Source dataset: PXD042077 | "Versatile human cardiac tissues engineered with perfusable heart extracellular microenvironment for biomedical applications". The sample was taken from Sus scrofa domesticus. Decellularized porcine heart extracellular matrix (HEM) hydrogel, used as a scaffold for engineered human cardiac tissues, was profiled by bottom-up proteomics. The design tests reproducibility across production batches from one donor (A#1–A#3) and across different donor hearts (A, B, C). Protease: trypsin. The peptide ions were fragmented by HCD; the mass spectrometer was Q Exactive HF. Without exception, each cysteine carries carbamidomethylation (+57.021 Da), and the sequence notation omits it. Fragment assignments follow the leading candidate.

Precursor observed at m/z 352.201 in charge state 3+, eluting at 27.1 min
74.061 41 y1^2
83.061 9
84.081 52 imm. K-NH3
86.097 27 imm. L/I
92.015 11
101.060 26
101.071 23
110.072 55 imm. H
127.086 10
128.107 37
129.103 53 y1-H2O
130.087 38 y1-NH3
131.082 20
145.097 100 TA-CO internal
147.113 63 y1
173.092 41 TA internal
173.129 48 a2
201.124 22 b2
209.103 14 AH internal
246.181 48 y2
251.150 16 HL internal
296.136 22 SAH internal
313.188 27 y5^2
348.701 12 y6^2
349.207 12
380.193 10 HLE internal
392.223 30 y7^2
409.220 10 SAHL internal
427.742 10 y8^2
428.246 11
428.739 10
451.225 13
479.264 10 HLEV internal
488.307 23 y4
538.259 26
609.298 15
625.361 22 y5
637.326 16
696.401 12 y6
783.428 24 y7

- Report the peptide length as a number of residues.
  10 residues.

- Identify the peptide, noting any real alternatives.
  #1 VTASAHLEVK (0.99)

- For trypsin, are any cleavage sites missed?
  No missed cleavages.

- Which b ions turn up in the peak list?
  b2.

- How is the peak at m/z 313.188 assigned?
  m/z 313.188 is identified as y5^2, representing the last 5 residues (HLEVK), charge 2+.